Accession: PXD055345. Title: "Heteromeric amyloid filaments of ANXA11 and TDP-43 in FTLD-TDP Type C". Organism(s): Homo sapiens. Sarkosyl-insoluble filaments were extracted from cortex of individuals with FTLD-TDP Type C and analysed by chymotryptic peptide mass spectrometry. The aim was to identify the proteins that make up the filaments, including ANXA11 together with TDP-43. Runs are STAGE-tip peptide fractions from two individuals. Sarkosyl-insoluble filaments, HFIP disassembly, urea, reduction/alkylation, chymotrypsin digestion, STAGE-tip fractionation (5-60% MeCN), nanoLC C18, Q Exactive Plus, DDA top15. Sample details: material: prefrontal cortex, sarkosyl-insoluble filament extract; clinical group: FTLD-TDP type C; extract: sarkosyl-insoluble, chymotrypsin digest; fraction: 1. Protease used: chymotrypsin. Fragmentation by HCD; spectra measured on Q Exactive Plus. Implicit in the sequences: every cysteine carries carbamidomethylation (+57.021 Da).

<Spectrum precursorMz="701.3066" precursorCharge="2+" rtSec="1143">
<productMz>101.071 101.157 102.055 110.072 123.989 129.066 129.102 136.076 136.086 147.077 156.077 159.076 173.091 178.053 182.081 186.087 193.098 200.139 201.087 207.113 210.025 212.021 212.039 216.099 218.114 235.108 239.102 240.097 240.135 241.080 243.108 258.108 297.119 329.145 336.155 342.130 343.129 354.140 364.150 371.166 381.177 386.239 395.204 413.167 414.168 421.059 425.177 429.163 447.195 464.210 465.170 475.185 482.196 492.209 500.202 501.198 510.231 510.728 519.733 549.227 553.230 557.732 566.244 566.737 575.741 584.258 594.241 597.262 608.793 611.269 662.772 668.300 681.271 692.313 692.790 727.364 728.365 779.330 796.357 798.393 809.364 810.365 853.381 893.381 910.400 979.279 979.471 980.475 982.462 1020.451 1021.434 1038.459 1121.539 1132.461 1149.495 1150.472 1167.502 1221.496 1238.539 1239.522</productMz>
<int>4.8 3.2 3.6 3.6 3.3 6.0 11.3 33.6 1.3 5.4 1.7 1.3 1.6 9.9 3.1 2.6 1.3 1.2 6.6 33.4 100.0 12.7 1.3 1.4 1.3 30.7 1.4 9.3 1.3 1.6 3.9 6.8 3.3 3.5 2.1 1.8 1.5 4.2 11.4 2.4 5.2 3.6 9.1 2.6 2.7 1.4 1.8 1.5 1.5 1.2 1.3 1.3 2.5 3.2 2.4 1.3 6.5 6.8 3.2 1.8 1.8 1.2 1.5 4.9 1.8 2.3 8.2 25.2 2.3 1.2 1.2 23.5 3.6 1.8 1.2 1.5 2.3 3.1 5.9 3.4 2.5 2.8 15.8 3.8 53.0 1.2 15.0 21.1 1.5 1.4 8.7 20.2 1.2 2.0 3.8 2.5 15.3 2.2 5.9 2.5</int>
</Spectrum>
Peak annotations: 910.400 -> y9, 136.076 -> imm(Y), 207.113 -> a2, 235.108 -> b2, 597.262 -> y5, 668.300 -> y6, 1038.459 -> y10, 853.381 -> y8, 1167.502 -> y11, 364.150 -> b3, 240.097 -> int(EQ-H2O), 395.204 -> y3, 1021.434 -> y10-NH3, 258.108 -> int(EQ), 510.728 -> y10-H2O²⁺, 201.087 -> int(AE), 510.231 -> y4, 1238.539 -> y12, 796.357 -> y7, 101.071 -> imm(Q), 243.108 -> int(QGG), 893.381 -> y9-NH3, 1149.495 -> y11-H2O, 102.055 -> imm(E), 329.145 -> int(AEQ), 519.733 -> y10²⁺, 492.209 -> b4, 779.330 -> y7-NH3, 182.081 -> y1, 186.087 -> int(QG), 1150.472 -> y11-NH3, 371.166 -> int(QGGQ), 584.258 -> y11²⁺, 336.155 -> a3, 549.227 -> b5, 575.741 -> y11-NH3²⁺, 173.091 -> int(AE-CO), 447.195 -> y9-NH3²⁺, 1020.451 -> y10-H2O, 239.102 -> y2, 159.076 -> int(AS), 475.185 -> b4-NH3, 692.790 -> p-NH3²⁺
Proposed sequence: YAEQGGQASDRGY (firm, 99%)
PTMs: none; Chemical formula: C58H84N18O23; Precursor mass error: +2.1 ppm; Bonds covered: 12 of 12; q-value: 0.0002; Protein match: Alanine--tRNA ligase, mitochondrial (AARS2, Q5JTZ9); Species: Homo sapiens